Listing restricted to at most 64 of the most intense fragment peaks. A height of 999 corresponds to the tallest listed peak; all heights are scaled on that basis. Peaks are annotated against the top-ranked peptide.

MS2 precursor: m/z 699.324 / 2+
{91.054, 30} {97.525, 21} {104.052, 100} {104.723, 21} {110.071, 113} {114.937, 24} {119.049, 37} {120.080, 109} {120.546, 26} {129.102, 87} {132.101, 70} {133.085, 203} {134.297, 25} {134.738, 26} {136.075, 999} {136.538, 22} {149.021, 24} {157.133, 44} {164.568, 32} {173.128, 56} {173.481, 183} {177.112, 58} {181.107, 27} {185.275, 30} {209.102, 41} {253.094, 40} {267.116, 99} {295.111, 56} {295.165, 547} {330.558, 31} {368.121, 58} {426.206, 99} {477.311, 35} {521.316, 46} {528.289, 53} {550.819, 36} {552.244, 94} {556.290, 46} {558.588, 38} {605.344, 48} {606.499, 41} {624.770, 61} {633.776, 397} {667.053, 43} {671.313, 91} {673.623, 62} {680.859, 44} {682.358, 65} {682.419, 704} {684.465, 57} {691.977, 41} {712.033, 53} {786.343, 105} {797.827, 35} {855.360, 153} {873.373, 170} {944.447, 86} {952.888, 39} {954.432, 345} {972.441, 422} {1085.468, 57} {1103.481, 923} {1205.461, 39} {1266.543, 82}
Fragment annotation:
imm M: 104.052
imm H: 110.071
imm F: 120.080
y1+: 132.101
imm Y: 136.075
a2+: 173.128
internal AH-CO: 181.107
internal AH: 209.102
internal HD: 253.094
internal MY-CO: 267.116
internal MY: 295.111
y2+: 295.165
internal HDD: 368.121
y3+: 426.206
a5+: 528.289
b10++: 552.244
b5+: 556.290
b11-H2O++: 624.770
b11++: 633.776
b6+: 671.313
b7+: 786.343
b8-H2O+: 855.360
b8+: 873.373
a9+: 944.447
b9-H2O+: 954.432
b9+: 972.441
b10-H2O+: 1085.468
b10+: 1103.481
b11+: 1266.543
Best candidate: SLFAHDDSVMYL
Confidence: 99%
Lower-ranked matches: none
PTMs: none; Calculated mass: 1396.6333 Da; Share of listed intensity explained: 70%; Cleavages seen: 7 of 11; From protein: WD repeat-containing protein 3 (WDR3, Q9UNX4); Position in protein: 628-639; Organism: Homo sapiens; Observed mass: 1396.633 Da; Residues whose order the peaks leave open: S1-H5

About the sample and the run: Sample: Homo sapiens. Conditions of this sample: run type: fraction series; strain: SK-N-MC expressing HLA-A*02:01; material: cells; health: Ewing sarcoma; treatment: interferon gamma; dose: 100 IU/mL; time: 24 h; extract: HLA class I peptides (bb7.2 immunoprecipitation); fraction: 2. The workflow contained no protease digestion step. Instrument used: Orbitrap Fusion. Fragmentation used: HCD.